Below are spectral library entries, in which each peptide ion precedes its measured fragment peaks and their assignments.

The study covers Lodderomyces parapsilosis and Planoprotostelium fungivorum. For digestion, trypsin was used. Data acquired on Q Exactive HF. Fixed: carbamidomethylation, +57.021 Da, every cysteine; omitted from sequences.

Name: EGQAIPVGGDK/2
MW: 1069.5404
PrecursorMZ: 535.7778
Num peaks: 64
120.081 28
129.066 71
129.102 125 y1-H2O
130.086 86 y1-NH3
136.076 175
138.055 27
140.071 37
141.066 56
147.113 140 y1
149.045 42
155.081 47
157.134 23
167.056 84
169.061 152 b2-H2O
169.133 189 PV-CO internal
182.092 23
186.087 248 GQ internal
197.111 23
197.128 111 PV internal
203.103 51
207.112 59
226.118 28
230.077 63 GGD internal
233.127 28
252.096 24
254.150 50 PVG internal
257.124 66 GQA internal
262.140 74 y2
269.124 54
279.097 22
280.092 36
281.052 28
287.135 23 a3
297.119 932 b3-H2O
299.062 332
301.114 65
311.171 30 PVGG internal
315.129 121 b3
319.160 99 y3
323.134 120
325.188 23
329.146 38 VGGD internal
340.162 43
341.145 30
344.976 52
351.128 24
358.173 54 y4-H2O
359.028 48
368.156 204 b4-H2O
376.183 518 y4
386.166 77 b4
393.140 33
415.037 72
426.199 171 PVGGD internal
444.210 62
454.231 23
475.253 164 y5
476.250 37
485.235 67
554.291 57 y6-H2O
572.304 999 y6
638.304 32
685.388 105 y7
756.425 102 y8
Match confidence: secure

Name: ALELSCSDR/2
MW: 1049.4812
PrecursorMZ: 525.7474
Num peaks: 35
121.076 146
129.102 343
133.076 418
136.076 436
139.087 163
151.301 118
152.057 209
157.097 135
157.134 999 a2
175.119 554 y1
183.113 193
185.129 475 b2
201.125 122
215.140 213
216.408 357
222.454 125
248.070 135
262.151 627
314.171 179 b3
404.195 159
537.211 146 y4
545.617 137
562.290 221
591.327 171
592.325 310
593.334 316
624.242 535 y5
661.361 159
663.365 226
664.366 406
737.326 390 y6
761.418 187
762.415 246
866.370 298 y7
936.491 262
Match confidence: secure

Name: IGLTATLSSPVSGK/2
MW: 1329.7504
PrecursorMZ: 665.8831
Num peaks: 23
120.081 329
120.457 250
133.085 250
136.063 432
136.076 705
147.113 310 y1
152.425 236
159.092 626
171.113 433 b2
175.119 397
215.139 254
216.097 304
241.526 279
249.296 283
254.151 262
284.160 354 SPV internal
291.169 504 y3
487.285 999 y5
548.469 300
574.321 353 y6
661.348 517 y7
731.363 379
875.467 314 y9
Match confidence: secure

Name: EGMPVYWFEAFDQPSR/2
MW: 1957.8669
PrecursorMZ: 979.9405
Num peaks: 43
120.081 286 imm F
136.062 137
136.075 252 imm Y
147.942 64
150.724 70
159.091 238 imm W
169.061 118 b2-H2O
169.134 870 PV-CO internal
175.118 286 y1
187.071 205 b2
197.128 709 PV internal
214.154 97
260.684 74
262.144 66
263.104 71 FD internal
318.110 126 b3
322.154 119 YW-CO internal
342.176 187 y3-NH3
350.150 107 YW internal
359.202 367 y3
360.191 258 PVY internal
397.150 85 b4-H2O
438.233 92
459.181 110
468.228 155
469.253 152 y4-H2O
470.236 190 y4-NH3
487.263 999 y4
565.342 66
602.294 172 y5
723.380 127
749.361 152 y6
820.229 76
820.394 412 y7
895.425 182
949.427 230 y8
966.468 134
967.459 112
1096.495 383 y9
1254.586 134
1282.588 449 y10
1445.629 266 y11
1641.743 130 y13
Match confidence: secure